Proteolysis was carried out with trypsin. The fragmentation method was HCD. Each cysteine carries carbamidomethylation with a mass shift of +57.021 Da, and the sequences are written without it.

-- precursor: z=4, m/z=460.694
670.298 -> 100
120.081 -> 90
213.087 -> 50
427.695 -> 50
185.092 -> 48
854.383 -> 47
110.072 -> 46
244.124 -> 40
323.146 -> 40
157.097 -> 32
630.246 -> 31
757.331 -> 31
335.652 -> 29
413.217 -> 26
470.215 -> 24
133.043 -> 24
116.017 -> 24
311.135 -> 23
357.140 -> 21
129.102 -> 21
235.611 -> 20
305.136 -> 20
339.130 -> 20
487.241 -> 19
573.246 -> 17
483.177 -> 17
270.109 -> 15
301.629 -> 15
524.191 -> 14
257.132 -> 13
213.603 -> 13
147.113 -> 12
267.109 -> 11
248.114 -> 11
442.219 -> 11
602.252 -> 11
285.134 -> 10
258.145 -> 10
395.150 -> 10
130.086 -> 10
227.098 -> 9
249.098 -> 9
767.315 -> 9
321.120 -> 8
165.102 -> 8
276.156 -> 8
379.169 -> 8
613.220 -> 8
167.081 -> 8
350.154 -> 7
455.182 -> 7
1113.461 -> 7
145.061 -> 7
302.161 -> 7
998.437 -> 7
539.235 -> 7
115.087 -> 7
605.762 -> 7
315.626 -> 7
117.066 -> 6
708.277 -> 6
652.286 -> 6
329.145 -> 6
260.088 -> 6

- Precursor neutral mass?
  Computed: 1838.747 Da. Method: (m/z − 1.00728) × 4.

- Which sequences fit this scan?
  GQHFCPDGSPSPCHEK
Assignment confidence: 99%

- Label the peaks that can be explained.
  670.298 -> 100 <y5>
120.081 -> 90 <imm(F)>
213.087 -> 50 <internal PD>
427.695 -> 50 <y7²⁺>
185.092 -> 48 <internal SP>
854.383 -> 47 <y7>
110.072 -> 46 <imm(H)>
244.124 -> 40 <?>
323.146 -> 40 <b3>
157.097 -> 32 <internal SP-CO>
630.246 -> 31 <b5>
757.331 -> 31 <y6>
335.652 -> 29 <y5²⁺>
413.217 -> 26 <y3>
470.215 -> 24 <b4>
133.043 -> 24 <imm(C(cam))>
116.017 -> 24 <?>
311.135 -> 23 <?>
357.140 -> 21 <internal PDGS>
129.102 -> 21 <y1-H2O>
235.611 -> 20 <b4²⁺>
305.136 -> 20 <b3-H2O>
339.130 -> 20 <?>
487.241 -> 19 <?>
573.246 -> 17 <y4>
483.177 -> 17 <?>
270.109 -> 15 <internal PDG>
301.629 -> 15 <?>
524.191 -> 14 <internal PCHE>
257.132 -> 13 <?>
213.603 -> 13 <?>
147.113 -> 12 <y1>
267.109 -> 11 <internal HE>
248.114 -> 11 <?>
442.219 -> 11 <a4>
602.252 -> 11 <a5>
285.134 -> 10 <internal HF>
258.145 -> 10 <y2-H2O>
395.150 -> 10 <internal PCH>
130.086 -> 10 <y1-NH3>
227.098 -> 9 <b4-NH3²⁺>
249.098 -> 9 <internal HE-H2O>
767.315 -> 9 <?>
321.120 -> 8 <?>
165.102 -> 8 <?>
276.156 -> 8 <y2>
379.169 -> 8 <y6²⁺>
613.220 -> 8 <b5-NH3>
167.081 -> 8 <internal SP-H2O>
350.154 -> 7 <?>
455.182 -> 7 <?>
1113.461 -> 7 <y10>
145.061 -> 7 <internal GS>
302.161 -> 7 <?>
998.437 -> 7 <y9>
539.235 -> 7 <?>
115.087 -> 7 <?>
605.762 -> 7 <y11²⁺>
315.626 -> 7 <b5²⁺>
117.066 -> 6 <internal GS-CO>
708.277 -> 6 <internal PSPCHE>
652.286 -> 6 <y5-H2O>
329.145 -> 6 <internal GSPS>
260.088 -> 6 <internal DGS>